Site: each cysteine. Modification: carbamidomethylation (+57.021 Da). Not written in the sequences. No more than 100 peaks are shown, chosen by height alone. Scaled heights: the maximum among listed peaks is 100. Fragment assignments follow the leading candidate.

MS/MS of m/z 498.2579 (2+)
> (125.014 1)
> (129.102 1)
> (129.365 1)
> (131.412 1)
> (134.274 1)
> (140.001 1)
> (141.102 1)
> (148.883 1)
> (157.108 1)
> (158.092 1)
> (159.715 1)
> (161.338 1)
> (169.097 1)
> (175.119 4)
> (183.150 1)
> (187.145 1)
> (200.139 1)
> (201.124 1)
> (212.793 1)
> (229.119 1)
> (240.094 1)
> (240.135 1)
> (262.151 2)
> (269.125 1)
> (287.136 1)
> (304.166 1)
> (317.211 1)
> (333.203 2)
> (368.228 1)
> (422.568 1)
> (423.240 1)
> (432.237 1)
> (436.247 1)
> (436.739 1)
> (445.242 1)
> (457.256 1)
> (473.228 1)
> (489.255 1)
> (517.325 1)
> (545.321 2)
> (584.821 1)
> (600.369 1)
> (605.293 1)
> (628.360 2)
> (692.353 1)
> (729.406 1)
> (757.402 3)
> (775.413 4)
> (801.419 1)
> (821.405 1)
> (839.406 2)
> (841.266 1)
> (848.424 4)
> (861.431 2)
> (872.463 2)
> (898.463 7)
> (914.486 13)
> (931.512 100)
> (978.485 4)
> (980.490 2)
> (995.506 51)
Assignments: 995.506 precursor | 775.413 y7-CH4SO | 175.119 y1 | 757.402 b7-CH4SO | 545.321 b5 | 333.203 a3 | 839.406 y7 | 628.360 b6-CH4SO | 517.325 a5 | 489.255 precursor-H2O++ | 821.405 b7 | 158.092 y1-NH3 | 432.237 b4 | 157.108 y1-H2O | 692.353 b6 | 304.166 y2 | 287.136 y2-NH3
Peptide: RGFALM(ox)ER [0.90]
Modifications: oxidation on M6
Calculated mass: 994.5018 Da
Error: -0.6 ppm
Share of listed intensity explained: 33%
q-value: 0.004
Observed mass: 994.501 Da
Residues the ladder does not order: G2-A4

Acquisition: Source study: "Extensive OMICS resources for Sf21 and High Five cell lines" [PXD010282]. The study covers Spodoptera frugiperda and Trichoplusia ni. Conditions of this sample: strain: High Five; material: cells; extract: tryptic peptides, high pH reversed-phase prefractionated; method: MaxQuant Andromeda peak list, HCD FTMS. The proteins underwent trypsin digestion. Multiply charged fragments may be listed at their singly charged m/z, since the data were charge-deconvoluted.